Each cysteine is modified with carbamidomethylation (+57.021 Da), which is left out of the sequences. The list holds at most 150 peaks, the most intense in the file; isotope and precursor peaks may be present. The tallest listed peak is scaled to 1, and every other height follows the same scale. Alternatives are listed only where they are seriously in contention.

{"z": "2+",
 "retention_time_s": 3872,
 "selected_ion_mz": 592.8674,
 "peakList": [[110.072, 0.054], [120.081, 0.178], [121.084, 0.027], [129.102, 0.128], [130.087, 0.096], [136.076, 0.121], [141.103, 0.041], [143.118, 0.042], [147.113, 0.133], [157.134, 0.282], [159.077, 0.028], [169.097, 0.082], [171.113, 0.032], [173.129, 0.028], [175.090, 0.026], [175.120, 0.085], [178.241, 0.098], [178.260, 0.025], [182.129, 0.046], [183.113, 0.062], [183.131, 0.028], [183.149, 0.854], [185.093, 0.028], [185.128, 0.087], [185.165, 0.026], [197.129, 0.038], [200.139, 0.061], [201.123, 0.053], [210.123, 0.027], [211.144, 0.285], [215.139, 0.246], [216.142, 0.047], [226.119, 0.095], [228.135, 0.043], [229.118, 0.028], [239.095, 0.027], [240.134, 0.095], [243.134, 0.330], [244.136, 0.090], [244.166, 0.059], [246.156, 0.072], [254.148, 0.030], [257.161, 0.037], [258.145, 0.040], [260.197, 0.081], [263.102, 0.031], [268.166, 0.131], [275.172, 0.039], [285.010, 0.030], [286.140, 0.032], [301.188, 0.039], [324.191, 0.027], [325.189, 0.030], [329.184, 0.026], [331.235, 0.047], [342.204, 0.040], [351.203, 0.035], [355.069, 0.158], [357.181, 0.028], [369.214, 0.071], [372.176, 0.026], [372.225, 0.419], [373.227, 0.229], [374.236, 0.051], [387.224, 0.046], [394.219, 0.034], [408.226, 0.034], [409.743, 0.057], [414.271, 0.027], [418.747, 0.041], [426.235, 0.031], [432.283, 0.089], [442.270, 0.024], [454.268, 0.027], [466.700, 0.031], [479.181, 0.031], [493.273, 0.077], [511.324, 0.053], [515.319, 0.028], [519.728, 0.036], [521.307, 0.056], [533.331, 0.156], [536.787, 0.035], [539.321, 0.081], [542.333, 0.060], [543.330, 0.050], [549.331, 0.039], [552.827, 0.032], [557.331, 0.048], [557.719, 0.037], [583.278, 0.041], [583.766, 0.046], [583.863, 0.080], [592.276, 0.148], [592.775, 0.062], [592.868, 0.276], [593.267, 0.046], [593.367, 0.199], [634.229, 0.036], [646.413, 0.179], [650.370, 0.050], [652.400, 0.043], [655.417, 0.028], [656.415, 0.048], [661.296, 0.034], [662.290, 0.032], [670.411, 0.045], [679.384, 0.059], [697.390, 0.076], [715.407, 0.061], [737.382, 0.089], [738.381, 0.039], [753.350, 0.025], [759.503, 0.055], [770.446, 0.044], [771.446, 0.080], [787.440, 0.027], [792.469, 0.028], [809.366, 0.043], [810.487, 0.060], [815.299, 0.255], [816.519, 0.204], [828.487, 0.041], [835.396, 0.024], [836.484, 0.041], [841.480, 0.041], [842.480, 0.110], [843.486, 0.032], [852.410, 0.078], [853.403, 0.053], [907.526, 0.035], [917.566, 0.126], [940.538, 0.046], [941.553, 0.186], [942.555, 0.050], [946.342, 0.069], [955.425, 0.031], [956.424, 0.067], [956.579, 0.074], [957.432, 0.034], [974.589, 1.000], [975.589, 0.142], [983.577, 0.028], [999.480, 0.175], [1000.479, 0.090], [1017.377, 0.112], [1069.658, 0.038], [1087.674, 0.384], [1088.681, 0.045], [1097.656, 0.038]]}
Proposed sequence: PLGTGIITTAIK (0.99)
Modifications: none | Calculated mass: 1183.7176 Da | Mass error: +2.2 ppm | Matched intensity: 48% | Cleavages seen: 11 of 11 | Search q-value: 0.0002
Peak assignments: 147.113 y1+, 260.197 y2+, 331.235 y3+, 432.283 y4+, 533.331 y5+, 646.413 y6+, 759.503 y7+, 816.519 y8+, 917.566 y9+, 974.589 y10+, 1087.674 y11+, 211.144 b2+, 268.166 b3+, 369.214 b4+, 426.235 b5+, 539.321 b6+, 652.400 b7+, 129.102 y1-H2O+, 130.087 y1-NH3+, 414.271 y4-H2O+, 515.319 y5-H2O+, 956.579 y10-H2O+, 1069.658 y11-H2O+, 351.203 b4-H2O+, 408.226 b5-H2O+, 521.307 b6-H2O+, 836.484 b9-H2O+, 907.526 b10-H2O+, 183.149 a2+, 511.324 a6+, 583.863 prec-H2O++, 592.868 prec++, 143.118 int LG-CO, 157.134 int AI-CO, 159.077 int GT, 171.113 int LG, 185.128 int AI, 197.129 int IT-H2O, 215.139 int IT, 329.184 int LGTG, 387.224 int ITTA, 216.142 int IT 13C, 593.367 prec++ 13C, 975.589 y10+ 13C, 1088.681 y11+ 13C

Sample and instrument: The sample analysed here came from Moorella thermoacetica ATCC 39073. enzyme=trypsin. Mass spectrometer: Orbitrap Fusion Lumos. Fragmentation method: HCD.